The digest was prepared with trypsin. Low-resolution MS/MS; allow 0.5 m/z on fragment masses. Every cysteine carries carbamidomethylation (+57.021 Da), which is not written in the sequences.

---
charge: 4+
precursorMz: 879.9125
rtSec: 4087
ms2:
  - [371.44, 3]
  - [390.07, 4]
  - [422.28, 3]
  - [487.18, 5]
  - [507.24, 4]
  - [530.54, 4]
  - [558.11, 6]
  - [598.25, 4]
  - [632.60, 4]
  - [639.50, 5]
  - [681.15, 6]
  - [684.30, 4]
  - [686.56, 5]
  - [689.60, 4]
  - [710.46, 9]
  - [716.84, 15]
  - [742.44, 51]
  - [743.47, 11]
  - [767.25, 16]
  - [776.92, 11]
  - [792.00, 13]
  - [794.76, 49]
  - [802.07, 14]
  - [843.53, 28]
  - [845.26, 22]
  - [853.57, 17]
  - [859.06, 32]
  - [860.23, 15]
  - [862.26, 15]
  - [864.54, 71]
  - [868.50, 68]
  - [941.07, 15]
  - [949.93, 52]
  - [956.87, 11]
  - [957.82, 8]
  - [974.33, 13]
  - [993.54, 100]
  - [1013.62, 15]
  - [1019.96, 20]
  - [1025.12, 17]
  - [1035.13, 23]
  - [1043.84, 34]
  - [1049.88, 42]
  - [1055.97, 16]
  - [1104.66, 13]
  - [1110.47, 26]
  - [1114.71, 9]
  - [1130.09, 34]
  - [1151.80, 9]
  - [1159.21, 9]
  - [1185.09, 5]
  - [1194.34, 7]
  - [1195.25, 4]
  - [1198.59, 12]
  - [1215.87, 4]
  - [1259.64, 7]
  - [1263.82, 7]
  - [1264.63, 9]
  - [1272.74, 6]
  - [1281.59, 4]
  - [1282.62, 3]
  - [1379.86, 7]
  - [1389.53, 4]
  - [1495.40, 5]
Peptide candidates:
#1 (ac)-M(ox)EAAHSKSTEECLSYFGVSETTGLTPDQVKR (confidence 0.99)
Formula: C148H234N40O55S2 | Monoisotopic mass: 3515.6185 Da | Precursor error: +0.7 ppm | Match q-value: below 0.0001 | Observed mass: 3515.621 Da | Residues the ladder does not order: M1-A3, S6-E10, Y15-F16, G17-V18, S19-E20, G23-L24, P26-D27, Q28-R31
Peak assignments: [(949.93, "y17^2"), (742.44, "y6"), (794.76, "y15^2"), (1049.88, "y19^2"), (1043.84, "b18^2"), (859.06, "y16-H2O^2"), (843.53, "y7"), (1019.96, "y27^3"), (767.25, "b13^2"), (1013.62, "y9"), (1198.59, "y11-NH3"), (743.47, "y6+i"), (710.46, "b12^2"), (1151.80, "b20^2"), (1114.71, "y10"), (1259.64, "b11"), (1194.34, "y21^2"), (558.11, "y10^2"), (1185.09, "y21-H2O^2"), (507.24, "y9^2"), (598.25, "b5"), (530.54, "y4"), (1215.87, "y11"), (390.07, "b3"), (422.28, "y7^2")]